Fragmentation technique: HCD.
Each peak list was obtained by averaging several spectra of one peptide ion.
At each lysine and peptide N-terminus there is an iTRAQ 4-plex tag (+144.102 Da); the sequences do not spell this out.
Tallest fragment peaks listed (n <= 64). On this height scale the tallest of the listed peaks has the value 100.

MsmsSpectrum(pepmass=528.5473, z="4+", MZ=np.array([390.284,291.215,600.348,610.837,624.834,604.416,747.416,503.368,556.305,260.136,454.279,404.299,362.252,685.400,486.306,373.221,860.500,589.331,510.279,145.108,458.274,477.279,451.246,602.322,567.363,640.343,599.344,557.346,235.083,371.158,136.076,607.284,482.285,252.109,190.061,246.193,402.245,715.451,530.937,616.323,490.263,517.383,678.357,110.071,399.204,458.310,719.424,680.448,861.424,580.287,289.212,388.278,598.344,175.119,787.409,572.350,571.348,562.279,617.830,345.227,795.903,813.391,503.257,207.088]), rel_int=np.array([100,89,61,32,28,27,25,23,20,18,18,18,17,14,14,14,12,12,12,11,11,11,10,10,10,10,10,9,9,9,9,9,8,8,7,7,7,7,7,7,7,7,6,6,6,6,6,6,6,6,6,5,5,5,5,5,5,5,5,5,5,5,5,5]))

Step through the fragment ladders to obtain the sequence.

Precursor (4+) at m/z 528.5473: neutral mass 2110.160 Da.

y ladder from the C-terminus, baseline water + proton = 19.018:
y1 291.215: +272.197 = K(+144.10)
y2 390.284: +99.069 = V
y3 503.368: +113.084 = L/I
y4 604.416: +101.048 = T
Final y -> MH+: 1506.75 = a gap (residues unknown)

Start at 1.007 (a proton) and follow the b series from the N-terminus:
b1 260.136: +259.129 = D with the terminal +144.10
b2 373.221: +113.085 = L/I
b3 486.306: +113.085 = L/I
b4 600.348: +114.042 = N
b5 747.416: +147.068 = F
b6 860.500: +113.084 = L/I

From b 860.500, y 604.416 and the neutral mass: 647.26 = a gap (residues unknown)

These steps get as far as DLLNFL[gap 647.26]TLVK, leaving the gaps open. Any L could be I.

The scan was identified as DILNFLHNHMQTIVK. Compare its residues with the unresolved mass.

The gap of 647.26 is HNHMQ, calculated 647.260.
The peptide's calculated mass is 2110.160 Da.

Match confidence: 99%
Peak labels: y1 (291.215), y2 (390.284), y3 (503.368), y4 (604.416), b1 (260.136), b2 (373.221), b3 (486.306), b4 (600.348), b5 (747.416), b6 (860.500), b8^2 (556.305), b9^2 (624.834), b11^3 (503.257), y5-17 (715.451), y9-17^2 (617.830), b9-17^2 (616.323), b12-18^2 (795.903), a2 (345.227), a3 (458.310), a4 (572.350), a5 (719.424), internal HN (252.109), immonium H (110.071), tag ion (145.108)